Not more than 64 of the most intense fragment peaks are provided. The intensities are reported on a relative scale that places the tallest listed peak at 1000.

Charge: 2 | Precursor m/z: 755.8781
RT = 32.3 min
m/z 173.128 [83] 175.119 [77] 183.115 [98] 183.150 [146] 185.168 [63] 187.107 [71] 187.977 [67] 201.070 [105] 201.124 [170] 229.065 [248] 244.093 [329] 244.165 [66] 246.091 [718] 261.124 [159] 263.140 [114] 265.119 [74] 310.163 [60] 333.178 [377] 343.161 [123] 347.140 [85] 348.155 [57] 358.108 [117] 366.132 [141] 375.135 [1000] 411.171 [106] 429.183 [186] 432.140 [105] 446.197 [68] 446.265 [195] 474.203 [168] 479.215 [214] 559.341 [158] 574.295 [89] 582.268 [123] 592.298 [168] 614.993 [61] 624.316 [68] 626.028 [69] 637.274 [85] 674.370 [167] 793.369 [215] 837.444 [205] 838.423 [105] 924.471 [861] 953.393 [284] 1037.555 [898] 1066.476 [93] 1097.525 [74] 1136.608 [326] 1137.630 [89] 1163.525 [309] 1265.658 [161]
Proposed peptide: MNEVISYDLIGEK - 99%
Mods: none
Molecular formula: C66H107N15O23S
Calculated monoisotopic mass: 1509.7385 Da
Error: +2.1 ppm
Bonds covered: 9 of 12
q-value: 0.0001
Precursor neutral mass: 1509.742 Da
Order not fixed by the main ion series: M1-N2, G11-K13
Explained peaks:
mz,ion
333.178,y3
446.265,y4
559.341,y5
674.370,y6
837.444,y7
924.471,y8
1037.555,y9
1136.608,y10
1265.658,y11
246.091,b2
375.135,b3
474.203,b4
229.065,b2-NH3
358.108,b3-NH3
347.140,a3
173.128,IS-CO internal
183.115,IS-H2O internal
201.124,IS internal
244.093,NE internal
343.161,NEV internal
366.132,SYD internal
479.215,ISYD internal

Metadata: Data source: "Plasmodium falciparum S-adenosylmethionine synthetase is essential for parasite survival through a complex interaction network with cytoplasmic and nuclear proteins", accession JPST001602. The enzyme used for digestion was trypsin. The fragmentation method was HCD.